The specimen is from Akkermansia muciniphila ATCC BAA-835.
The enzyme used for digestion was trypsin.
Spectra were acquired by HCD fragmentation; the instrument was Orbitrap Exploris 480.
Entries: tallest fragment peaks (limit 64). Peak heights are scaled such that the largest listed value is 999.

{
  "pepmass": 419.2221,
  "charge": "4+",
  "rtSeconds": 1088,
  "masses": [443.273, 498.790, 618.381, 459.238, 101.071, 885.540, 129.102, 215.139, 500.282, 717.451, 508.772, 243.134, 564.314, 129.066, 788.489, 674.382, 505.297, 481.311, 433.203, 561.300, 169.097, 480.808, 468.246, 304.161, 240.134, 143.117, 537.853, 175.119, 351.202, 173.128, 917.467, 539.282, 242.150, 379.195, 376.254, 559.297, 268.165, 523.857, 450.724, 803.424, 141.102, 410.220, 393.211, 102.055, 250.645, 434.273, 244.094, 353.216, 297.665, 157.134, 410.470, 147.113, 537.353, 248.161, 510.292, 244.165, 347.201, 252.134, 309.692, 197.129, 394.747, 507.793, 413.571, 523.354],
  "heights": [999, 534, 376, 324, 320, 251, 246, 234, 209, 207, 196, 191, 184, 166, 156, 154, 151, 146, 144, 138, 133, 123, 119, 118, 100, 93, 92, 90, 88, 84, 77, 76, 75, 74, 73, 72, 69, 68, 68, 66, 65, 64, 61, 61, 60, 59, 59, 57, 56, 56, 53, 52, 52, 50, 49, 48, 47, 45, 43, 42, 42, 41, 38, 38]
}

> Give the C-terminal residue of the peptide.
R, that is, arginine.

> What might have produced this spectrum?
EKIDATVNELKEER
Match confidence: high
Also possible: none in contention

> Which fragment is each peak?
175.12: y1, 304.16: y2, 433.20: y3, 561.30: y4, 674.38: y5, 803.42: y6, 917.47: y7, 459.24: y7^2, 508.77: y8^2, 559.30: y9^2, 393.21: y6-H2O^2, 450.72: y7-NH3^2, 240.13: b2-H2O, 353.22: b3-H2O, 468.25: b4-H2O, 539.28: b5-H2O, 102.06: a1
Likely interfering peptide: GAIEPAVLEKTK [z=3] - 129.07: b2, 147.11: y1, 242.15: b3, 248.16: y2, 376.25: y3, 505.30: y4, 618.38: y5, 717.45: y6, 788.49: y7, 885.54: y8